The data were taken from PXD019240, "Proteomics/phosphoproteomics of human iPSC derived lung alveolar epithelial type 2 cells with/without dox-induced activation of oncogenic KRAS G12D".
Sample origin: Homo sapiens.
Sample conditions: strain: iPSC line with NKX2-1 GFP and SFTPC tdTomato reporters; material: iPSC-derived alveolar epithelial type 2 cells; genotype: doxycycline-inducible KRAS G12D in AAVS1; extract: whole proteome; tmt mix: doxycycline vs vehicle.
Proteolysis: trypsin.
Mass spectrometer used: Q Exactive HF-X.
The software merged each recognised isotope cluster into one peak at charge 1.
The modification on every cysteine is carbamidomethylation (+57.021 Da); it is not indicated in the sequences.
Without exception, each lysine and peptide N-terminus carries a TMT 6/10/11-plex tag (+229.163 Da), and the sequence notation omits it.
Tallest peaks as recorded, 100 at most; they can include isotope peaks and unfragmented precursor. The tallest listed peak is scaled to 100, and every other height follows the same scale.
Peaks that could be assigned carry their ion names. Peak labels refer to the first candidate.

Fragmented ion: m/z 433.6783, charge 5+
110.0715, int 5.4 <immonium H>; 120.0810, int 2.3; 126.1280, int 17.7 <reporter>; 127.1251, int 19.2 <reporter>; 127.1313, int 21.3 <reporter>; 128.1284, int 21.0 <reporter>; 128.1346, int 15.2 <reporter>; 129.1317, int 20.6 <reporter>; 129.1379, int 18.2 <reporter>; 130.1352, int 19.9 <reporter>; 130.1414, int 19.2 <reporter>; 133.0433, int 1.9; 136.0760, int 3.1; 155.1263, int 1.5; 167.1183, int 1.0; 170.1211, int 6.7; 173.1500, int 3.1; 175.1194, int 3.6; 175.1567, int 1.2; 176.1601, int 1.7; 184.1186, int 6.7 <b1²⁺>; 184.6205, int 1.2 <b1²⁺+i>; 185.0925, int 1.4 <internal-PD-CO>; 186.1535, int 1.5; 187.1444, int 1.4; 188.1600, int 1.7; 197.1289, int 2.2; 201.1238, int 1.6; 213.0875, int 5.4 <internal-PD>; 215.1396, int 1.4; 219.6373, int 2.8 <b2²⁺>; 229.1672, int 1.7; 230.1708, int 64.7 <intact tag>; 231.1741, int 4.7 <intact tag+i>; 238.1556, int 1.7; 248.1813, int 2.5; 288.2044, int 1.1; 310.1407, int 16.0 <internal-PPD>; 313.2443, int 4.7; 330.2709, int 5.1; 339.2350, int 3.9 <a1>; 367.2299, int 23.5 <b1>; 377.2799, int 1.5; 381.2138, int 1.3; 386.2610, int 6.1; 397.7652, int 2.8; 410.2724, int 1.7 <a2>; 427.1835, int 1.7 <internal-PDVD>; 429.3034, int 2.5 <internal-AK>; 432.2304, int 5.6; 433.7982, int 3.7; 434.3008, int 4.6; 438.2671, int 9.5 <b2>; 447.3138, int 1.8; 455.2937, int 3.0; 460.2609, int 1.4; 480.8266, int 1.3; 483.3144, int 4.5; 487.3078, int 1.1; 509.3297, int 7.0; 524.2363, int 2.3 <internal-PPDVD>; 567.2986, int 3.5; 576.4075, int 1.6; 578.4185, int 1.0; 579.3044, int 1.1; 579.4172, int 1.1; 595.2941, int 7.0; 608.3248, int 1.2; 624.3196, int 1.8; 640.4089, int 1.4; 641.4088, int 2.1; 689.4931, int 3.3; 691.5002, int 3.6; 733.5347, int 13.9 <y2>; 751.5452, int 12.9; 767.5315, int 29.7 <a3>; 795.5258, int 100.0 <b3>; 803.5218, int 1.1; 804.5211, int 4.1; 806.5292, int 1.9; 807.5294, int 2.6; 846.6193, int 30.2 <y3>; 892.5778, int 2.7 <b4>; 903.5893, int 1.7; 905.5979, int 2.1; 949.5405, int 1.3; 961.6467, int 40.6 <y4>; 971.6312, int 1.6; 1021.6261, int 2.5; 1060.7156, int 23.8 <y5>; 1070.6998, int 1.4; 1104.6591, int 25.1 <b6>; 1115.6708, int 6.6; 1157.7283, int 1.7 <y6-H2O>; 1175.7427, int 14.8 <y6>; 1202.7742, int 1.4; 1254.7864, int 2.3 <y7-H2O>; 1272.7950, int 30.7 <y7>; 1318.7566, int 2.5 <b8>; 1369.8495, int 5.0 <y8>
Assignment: HAKPPDVDLKK
Est. probability: 99%
Calculated mass: 2163.3551 Da
Precursor mass error: +0.0 ppm
Bond coverage: 9 of 10
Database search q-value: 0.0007
Precursor neutral mass: 2163.355 Da
Residues the ladder does not order: none